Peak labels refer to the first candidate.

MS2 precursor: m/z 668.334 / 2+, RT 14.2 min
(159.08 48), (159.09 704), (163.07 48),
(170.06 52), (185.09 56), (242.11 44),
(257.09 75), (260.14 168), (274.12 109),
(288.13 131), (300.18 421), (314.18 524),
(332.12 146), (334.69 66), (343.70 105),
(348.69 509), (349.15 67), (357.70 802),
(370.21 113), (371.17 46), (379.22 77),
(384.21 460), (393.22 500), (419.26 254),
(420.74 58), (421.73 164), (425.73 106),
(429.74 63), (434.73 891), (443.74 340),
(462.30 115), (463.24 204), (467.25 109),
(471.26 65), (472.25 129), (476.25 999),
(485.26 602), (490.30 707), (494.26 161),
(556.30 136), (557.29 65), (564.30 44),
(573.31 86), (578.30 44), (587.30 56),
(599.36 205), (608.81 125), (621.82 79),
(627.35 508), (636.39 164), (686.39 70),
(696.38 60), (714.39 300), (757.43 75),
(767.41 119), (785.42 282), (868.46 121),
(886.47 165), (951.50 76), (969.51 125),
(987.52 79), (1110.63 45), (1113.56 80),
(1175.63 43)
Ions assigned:
163.07  y2 +SG
349.15  y3 +W
419.26  b1 +[+304.2071]-N
490.30  b2 +A
627.35  b3 +H
714.39  b4 +S
785.42  b5 +A
393.22  b5^2
886.47  b6 +T
443.74  b6^2
987.52  b7 +T
494.26  b7^2
587.30  b8^2 +W
696.38  b4-18
767.41  b5-18
384.21  b5-18^2
868.46  b6-18
434.73  b6-18^2
969.51  b7-18
485.26  b7-18^2
578.30  b8-18^2
621.82  b9-18^2
462.30  a2
599.36  a3
686.39  a4
757.43  a5
159.08  int(SA)
260.14  int(TW-28)
274.12  int(WS)
288.13  int(TW)
159.09  W immonium
Suggested sequence: [+304.2071]-NAHSATTWSG (confidence 99%)
Mods: a TMTpro tag on the N-terminus
Molecular formula: C51[13C]7H87N15[15N]2O19
Explained intensity: 57%
Bonds covered: 8 of 9
Protein's organism: Streptomyces avidinii
Cleavage: one end was not made by the enzyme
Stretches of unproven order: S9-G10

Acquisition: Organism(s): Mus musculus. The sample: extract: streptavidin-enriched biotinylated proteins; fraction: fraction 7. The enzyme used for digestion was trypsin. Fragmentation type: HCD.